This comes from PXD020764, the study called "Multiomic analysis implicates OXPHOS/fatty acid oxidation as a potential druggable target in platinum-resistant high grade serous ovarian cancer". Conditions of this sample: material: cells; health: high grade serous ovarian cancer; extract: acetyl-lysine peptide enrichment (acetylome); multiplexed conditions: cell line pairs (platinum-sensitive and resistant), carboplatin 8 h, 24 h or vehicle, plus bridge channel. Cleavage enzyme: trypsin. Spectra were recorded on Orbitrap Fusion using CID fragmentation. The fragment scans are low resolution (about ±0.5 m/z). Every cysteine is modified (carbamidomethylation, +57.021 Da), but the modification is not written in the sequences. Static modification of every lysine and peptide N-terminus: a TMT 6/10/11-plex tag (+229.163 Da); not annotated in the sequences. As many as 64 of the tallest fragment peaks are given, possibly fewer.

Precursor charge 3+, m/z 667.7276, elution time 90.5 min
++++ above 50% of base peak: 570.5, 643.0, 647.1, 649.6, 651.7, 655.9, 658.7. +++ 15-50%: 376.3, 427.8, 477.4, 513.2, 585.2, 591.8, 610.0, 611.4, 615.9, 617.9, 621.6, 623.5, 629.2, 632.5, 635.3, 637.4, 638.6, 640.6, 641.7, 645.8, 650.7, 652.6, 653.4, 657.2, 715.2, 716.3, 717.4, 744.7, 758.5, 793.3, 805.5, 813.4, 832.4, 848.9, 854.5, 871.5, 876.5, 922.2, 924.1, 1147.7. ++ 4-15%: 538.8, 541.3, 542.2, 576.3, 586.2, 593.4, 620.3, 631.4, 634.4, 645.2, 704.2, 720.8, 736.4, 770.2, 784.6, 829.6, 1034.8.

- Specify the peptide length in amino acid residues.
  Residue count: 14.

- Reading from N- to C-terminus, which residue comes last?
  It is lysine (K).

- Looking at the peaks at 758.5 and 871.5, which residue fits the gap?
  They sit 113.0 apart, and that matches leucine or isoleucine (L/I) (residue mass 113.1).

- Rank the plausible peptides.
  LSSAGLIYLHFGHK
Posterior probability: 99%

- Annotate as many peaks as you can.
  y1 (376.3), y2 (513.2), y3 (570.5), y4 (717.4), y5 (854.5), b6 (758.5), b7 (871.5), b8 (1034.8), b9 (1147.7), b10^2 (643.0), b13^2 (813.4)

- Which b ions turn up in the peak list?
  b6, b7, b8, b9, b10 and b13.

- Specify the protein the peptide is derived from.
  MYG1 exonuclease (MYG1, Q9HB07), residues 129 to 142.

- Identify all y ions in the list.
  y1, y2, y3, y4 and y5.